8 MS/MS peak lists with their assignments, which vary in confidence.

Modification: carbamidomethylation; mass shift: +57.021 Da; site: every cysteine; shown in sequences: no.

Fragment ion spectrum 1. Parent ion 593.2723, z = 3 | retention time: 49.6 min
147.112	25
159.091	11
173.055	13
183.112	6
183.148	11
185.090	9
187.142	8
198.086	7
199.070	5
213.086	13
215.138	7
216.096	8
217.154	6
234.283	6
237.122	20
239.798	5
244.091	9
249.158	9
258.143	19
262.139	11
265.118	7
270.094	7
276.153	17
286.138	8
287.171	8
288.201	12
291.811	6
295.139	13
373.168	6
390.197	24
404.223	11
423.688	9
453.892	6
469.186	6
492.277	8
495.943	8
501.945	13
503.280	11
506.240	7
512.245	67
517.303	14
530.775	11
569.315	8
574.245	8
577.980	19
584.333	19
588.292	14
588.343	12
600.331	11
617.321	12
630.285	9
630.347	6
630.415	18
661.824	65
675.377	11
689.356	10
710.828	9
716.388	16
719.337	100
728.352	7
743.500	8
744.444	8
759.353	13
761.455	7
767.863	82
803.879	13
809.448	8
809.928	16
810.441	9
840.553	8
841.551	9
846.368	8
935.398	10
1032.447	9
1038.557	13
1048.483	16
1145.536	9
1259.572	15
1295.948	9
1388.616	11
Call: GDAPDFDRSQWLNEK (confident)
Molecular formula: C77H112N22O27; Precursor error: -6.5 ppm
Peak labels: 719.337 -> y11++, 767.863 -> y12++, 512.245 -> y12+++, 661.824 -> y10++, 147.112 -> y1, 390.197 -> y3, 258.143 -> y2-H2O, 276.153 -> y2, 588.292 -> y9++, 213.086 -> internal PD, 759.353 -> y12-NH3++, 173.055 -> b2, 159.091 -> immonium W, 530.775 -> y8++, 503.280 -> y4, 1388.616 -> b12, 689.356 -> y5, 185.090 -> internal PD-CO, 244.091 -> b3, 710.828 -> y11-NH3++, 216.096 -> a3, 373.168 -> y3-NH3

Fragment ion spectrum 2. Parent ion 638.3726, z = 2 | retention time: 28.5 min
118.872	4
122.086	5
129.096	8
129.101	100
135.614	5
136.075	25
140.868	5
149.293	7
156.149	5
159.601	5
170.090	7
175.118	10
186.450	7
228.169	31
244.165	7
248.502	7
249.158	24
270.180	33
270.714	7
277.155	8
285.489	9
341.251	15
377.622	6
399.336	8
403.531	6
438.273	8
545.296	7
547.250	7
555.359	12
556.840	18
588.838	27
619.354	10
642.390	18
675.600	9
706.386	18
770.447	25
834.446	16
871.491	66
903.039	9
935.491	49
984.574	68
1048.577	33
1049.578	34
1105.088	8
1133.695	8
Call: VKLTQSM[+15.9949]AIIR (confident)
Molecular formula: C55H102N16O16S; Precursor error: -5.8 ppm; Source protein: Glutathione S-transferase class-mu 26 kDa isozyme (P08515)
Peak labels: 984.574 -> y9-CH4SO, 871.491 -> y8-CH4SO, 935.491 -> y8, 1049.578 -> y9 isotope, 1048.577 -> y9, 228.169 -> b2, 588.838 -> y10++, 770.447 -> y7-CH4SO, 706.386 -> y6, 642.390 -> y6-CH4SO, 556.840 -> y10-CH4SO++, 834.446 -> y7, 341.251 -> b3, 555.359 -> y5-CH4SO, 175.118 -> y1, 619.354 -> y5

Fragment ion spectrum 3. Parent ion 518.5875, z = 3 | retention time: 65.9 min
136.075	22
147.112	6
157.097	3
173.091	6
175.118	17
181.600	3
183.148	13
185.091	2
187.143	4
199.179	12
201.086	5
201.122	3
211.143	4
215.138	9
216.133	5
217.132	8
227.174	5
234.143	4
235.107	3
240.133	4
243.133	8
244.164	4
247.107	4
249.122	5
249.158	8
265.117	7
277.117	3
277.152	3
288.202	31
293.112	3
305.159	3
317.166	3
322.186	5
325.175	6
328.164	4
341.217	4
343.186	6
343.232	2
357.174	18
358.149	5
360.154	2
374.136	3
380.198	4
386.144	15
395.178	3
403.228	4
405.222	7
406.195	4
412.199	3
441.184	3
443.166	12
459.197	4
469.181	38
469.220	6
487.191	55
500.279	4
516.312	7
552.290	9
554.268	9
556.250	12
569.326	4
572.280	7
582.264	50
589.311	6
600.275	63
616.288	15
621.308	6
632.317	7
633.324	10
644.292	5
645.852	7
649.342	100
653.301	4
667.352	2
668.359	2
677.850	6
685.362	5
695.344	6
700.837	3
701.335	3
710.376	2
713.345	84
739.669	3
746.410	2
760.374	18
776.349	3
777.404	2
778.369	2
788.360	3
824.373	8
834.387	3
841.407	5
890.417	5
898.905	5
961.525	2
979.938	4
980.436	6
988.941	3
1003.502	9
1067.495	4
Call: not identified

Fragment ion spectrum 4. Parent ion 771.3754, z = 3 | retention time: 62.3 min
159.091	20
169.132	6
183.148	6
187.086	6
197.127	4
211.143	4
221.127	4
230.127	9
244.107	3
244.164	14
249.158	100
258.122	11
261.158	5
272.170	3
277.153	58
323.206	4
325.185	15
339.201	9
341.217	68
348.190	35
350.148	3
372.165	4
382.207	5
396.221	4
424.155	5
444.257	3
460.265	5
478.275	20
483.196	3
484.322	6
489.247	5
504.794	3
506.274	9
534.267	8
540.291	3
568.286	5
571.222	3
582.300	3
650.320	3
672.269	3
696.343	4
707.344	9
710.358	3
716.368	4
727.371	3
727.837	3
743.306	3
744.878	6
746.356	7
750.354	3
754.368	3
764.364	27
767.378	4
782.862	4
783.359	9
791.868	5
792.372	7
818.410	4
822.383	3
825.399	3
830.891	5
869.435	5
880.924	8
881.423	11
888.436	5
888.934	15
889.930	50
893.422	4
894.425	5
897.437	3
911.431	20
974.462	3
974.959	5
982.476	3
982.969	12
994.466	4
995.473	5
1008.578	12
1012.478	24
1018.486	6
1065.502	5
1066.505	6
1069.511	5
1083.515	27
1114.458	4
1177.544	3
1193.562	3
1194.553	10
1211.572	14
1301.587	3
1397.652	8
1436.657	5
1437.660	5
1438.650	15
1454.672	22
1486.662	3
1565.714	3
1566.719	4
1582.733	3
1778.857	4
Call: YIAWPVQGWQATFGGGDHPPK (leaning)
Peak labels: 249.158 -> a2, 341.217 -> y3, 277.153 -> b2, 889.930 -> y17++, 348.190 -> b3, 764.364 -> y8, 1083.515 -> y11, 1012.478 -> y10, 1454.672 -> y14, 911.431 -> y9, 159.091 -> immonium W, 478.275 -> y4, 325.185 -> internal PVQ, 1211.572 -> y12, 244.164 -> y2, 982.969 -> y18++, 881.423 -> y17-NH3++, 258.122 -> internal AW, 1194.553 -> y12-NH3, 783.359 -> y15-NH3++, 230.127 -> internal AW-CO, 506.274 -> a4, 707.344 -> y7, 880.924 -> y17-H2O++, 534.267 -> b4, 1397.652 -> y13, 792.372 -> y15++ isotope, 746.356 -> y8-H2O, 1018.486 -> y19++, 1066.505 -> y11-H2O isotope, 169.132 -> internal PV-CO, 791.868 -> y15++, 1437.660 -> y14-H2O isotope, 460.265 -> y4-H2O, 382.207 -> internal PVQG, 974.959 -> y18-NH3++ isotope, 1436.657 -> y14-H2O, 1065.502 -> y11-H2O, 568.286 -> internal PVQGW, 696.343 -> internal PVQGWQ, 372.165 -> internal QGW, 782.862 -> y15-H2O++, 323.206 -> y3-H2O, 994.466 -> y10-H2O, 893.422 -> y9-H2O, 1778.857 -> y17, 197.127 -> internal PV, 1566.719 -> y15-NH3 isotope, 1193.562 -> y12-H2O, 974.462 -> y18-NH3++, 1582.733 -> y15, 244.107 -> internal GW, 1565.714 -> y15-NH3, 650.320 -> y6, 727.837 -> y14++

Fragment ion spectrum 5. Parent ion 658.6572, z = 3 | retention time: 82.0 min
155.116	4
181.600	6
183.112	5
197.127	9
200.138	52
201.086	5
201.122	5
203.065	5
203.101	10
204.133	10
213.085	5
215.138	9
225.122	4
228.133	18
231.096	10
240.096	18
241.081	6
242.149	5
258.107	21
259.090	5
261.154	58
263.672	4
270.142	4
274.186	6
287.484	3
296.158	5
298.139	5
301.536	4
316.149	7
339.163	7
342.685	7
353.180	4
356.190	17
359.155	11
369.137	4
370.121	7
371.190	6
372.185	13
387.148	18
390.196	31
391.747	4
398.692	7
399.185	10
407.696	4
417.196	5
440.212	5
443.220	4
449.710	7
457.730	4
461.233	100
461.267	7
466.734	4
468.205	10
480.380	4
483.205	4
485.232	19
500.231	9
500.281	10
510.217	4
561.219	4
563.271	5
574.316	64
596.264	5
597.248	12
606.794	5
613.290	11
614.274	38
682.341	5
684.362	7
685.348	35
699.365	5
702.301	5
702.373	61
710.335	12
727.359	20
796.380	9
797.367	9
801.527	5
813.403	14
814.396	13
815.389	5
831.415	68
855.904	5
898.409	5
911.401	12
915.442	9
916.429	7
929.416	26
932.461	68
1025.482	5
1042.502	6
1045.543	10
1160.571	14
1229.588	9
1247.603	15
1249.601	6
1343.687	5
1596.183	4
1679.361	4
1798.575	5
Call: NLQQ[+0.9840]EISDLTEQIAEGGK (confident)
Molecular formula: C82H136N22O34; Precursor error: -4.6 ppm
Peak labels: 461.233 -> y5, 932.461 -> y9, 831.415 -> y8, 574.316 -> y6, 702.373 -> y7, 261.154 -> y3, 200.138 -> a2, 614.274 -> b5, 685.348 -> y7-NH3, 390.196 -> y4, 929.416 -> b8, 258.107 -> internal QQ[+0.9840], 727.359 -> b6, 485.232 -> b4, 228.133 -> b2, 387.148 -> internal QQ[+0.9840]E, 356.190 -> b3, 1247.603 -> y12, 813.403 -> y8-H2O, 1160.571 -> y11, 814.396 -> b7, 372.185 -> y4-H2O, 710.335 -> b6-NH3, 597.248 -> b5-NH3, 911.401 -> b8-H2O, 359.155 -> internal TEQ, 1045.543 -> y10, 204.133 -> y2, 203.101 -> internal TE-CO, 231.096 -> internal TE, 468.205 -> b4-NH3, 1229.588 -> y12-H2O, 915.442 -> y9-NH3, 215.138 -> internal LT, 796.380 -> b7-H2O, 500.231 -> internal LQQ[+0.9840]E, 197.127 -> internal LT-H2O, 797.367 -> b7-NH3, 342.685 -> y7-H2O++, 316.149 -> internal ISD, 684.362 -> y7-H2O, 339.163 -> b3-NH3, 371.190 -> internal LQQ[+0.9840], 1042.502 -> b9, 241.081 -> internal Q[+0.9840]E-H2O, 203.065 -> internal SD, 259.090 -> internal Q[+0.9840]E, 596.264 -> b5-H2O, 201.122 -> internal IS, 201.086 -> internal AE, 298.139 -> internal ISD-H2O, 213.085 -> internal TE-H2O, 699.365 -> a6, 417.196 -> internal SDLT, 183.112 -> internal IS-H2O, 242.149 -> internal LQ, 369.137 -> internal QQ[+0.9840]E-H2O, 443.220 -> y5-H2O, 466.734 -> y9++, 457.730 -> y9-H2O++, 407.696 -> y8-NH3++

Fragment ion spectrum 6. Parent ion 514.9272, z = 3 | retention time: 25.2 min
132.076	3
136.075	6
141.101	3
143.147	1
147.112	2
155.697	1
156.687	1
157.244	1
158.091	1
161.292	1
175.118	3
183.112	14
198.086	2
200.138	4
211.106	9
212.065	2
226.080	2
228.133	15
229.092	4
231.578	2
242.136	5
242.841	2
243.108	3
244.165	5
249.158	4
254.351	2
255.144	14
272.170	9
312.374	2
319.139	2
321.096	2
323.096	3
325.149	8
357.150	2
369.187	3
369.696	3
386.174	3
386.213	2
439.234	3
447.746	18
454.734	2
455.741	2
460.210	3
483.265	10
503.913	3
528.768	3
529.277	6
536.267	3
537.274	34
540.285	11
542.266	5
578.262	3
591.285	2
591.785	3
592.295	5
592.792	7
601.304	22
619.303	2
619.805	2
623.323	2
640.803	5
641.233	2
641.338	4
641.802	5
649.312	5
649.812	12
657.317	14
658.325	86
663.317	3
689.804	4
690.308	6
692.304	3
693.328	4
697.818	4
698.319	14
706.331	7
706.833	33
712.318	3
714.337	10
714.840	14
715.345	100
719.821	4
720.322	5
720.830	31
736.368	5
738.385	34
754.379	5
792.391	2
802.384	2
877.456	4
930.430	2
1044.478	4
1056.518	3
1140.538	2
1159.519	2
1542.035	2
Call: LNNQYRP[+15.9949]TGPNPR (leaning)
Peak labels: 715.345 -> y12++, 658.325 -> y11++, 537.274 -> y9++, 706.833 -> y12-NH3++, 601.304 -> y10++, 228.133 -> b2, 255.144 -> y2-NH3, 649.812 -> y11-NH3++, 540.285 -> y5, 483.265 -> y4, 211.106 -> b2-NH3, 272.170 -> y2, 325.149 -> b3-NH3, 592.792 -> y10-NH3++, 136.075 -> immonium Y, 242.136 -> y4++, 736.368 -> y7-H2O, 754.379 -> y7, 592.295 -> y10-H2O++, 200.138 -> a2, 229.092 -> internal NN, 641.338 -> y6, 369.187 -> y3-NH3, 175.118 -> y1, 243.108 -> internal NQ, 1056.518 -> y9-NH3, 455.741 -> y8++, 623.323 -> y6-H2O, 1140.538 -> b10-NH3, 357.150 -> internal NNQ, 386.213 -> y3, 158.091 -> y1-NH3

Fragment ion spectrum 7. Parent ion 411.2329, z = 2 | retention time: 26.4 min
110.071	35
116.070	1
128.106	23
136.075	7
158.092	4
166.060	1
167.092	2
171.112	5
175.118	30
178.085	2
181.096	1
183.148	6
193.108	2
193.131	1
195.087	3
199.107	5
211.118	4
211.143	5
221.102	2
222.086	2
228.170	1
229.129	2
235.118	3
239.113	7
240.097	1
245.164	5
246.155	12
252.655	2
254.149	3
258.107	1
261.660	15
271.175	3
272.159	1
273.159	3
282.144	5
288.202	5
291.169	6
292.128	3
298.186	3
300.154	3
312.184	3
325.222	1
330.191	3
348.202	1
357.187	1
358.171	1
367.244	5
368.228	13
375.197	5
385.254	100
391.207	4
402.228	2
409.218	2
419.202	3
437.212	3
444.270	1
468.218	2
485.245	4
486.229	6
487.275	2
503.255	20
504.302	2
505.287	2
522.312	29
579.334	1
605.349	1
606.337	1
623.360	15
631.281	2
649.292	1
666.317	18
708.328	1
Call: [+27.9949]-GLTHPIR (fairly confident)
Molecular formula: C36H60N12O10; Precursor error: -5.2 ppm; Source protein: Glutathione S-transferase Mu 1 (Gstm1, P10649)
Peak labels: 385.254 -> y3, 110.071 -> immonium H, 175.118 -> y1, 522.312 -> y4, 623.360 -> y5, 261.660 -> y4++, 368.228 -> y3-NH3, 239.113 -> internal TH, 183.148 -> internal PI-CO, 171.112 -> a2, 211.143 -> internal PI, 367.244 -> y3-H2O, 199.107 -> b2, 288.202 -> y2, 282.144 -> b3-H2O, 211.118 -> internal TH-CO, 158.092 -> y1-NH3, 300.154 -> b3, 419.202 -> b4-H2O, 437.212 -> b4, 271.175 -> y2-NH3, 235.118 -> internal HP, 312.184 -> y5++, 504.302 -> y4-H2O, 505.287 -> y4-NH3, 409.218 -> a4, 402.228 -> precursor-H2O++, 221.102 -> internal TH-H2O, 272.159 -> a3, 181.096 -> b2-H2O, 605.349 -> y5-H2O, 348.202 -> internal HPI, 606.337 -> y5-NH3

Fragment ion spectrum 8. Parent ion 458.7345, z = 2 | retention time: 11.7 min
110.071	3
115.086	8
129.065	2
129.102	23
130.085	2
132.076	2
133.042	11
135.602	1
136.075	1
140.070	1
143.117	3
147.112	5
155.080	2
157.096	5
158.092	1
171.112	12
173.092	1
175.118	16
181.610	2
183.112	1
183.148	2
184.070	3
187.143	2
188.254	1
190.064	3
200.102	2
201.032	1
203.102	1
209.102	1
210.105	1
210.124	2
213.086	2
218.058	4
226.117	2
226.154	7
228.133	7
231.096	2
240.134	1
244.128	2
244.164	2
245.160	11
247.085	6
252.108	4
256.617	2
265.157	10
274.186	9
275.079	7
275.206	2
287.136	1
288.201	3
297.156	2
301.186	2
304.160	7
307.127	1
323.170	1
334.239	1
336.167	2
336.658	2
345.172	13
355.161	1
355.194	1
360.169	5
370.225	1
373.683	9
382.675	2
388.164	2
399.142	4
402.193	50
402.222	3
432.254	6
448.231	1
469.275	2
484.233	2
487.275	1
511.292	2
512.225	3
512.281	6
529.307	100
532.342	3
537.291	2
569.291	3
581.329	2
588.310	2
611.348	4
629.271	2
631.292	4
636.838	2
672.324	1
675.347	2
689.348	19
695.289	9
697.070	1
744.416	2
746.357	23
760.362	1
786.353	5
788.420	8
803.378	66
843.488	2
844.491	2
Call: LGGCPKER (confident)
Molecular formula: C37H65N13O12S; Precursor error: -5.7 ppm; Source protein: Glutathione S-transferase class-mu 26 kDa isozyme (P08515)
Peak labels: 529.307 -> y4, 803.378 -> y7, 402.193 -> y7++, 746.357 -> y6, 175.118 -> y1, 345.172 -> y5++, 171.112 -> b2, 133.042 -> immonium C(cam), 265.157 -> y4++, 373.683 -> y6++, 226.154 -> internal PK, 228.133 -> b3, 275.079 -> internal GGC, 304.160 -> y2, 432.254 -> y3, 512.281 -> y4-NH3, 360.169 -> a4, 786.353 -> y7-NH3, 218.058 -> internal GC, 143.117 -> a2, 190.064 -> internal GC-CO, 336.658 -> y5-NH3++, 336.167 -> y5-H2O++, 388.164 -> b4, 511.292 -> y4-H2O, 210.124 -> b3-H2O, 355.194 -> internal PKE, 158.092 -> y1-NH3, 287.136 -> y2-NH3

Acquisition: Sample source (organism): Mus musculus. The sample: material: neutrophils; treatment: fMLP; bait GST-Rac1-G15A; extract: GST-Rac1-G15A pull-down, high-pH reversed-phase fractions. Enzyme used for proteolysis: trypsin. Mass spectrometer Orbitrap Fusion Lumos, fragmentation HCD.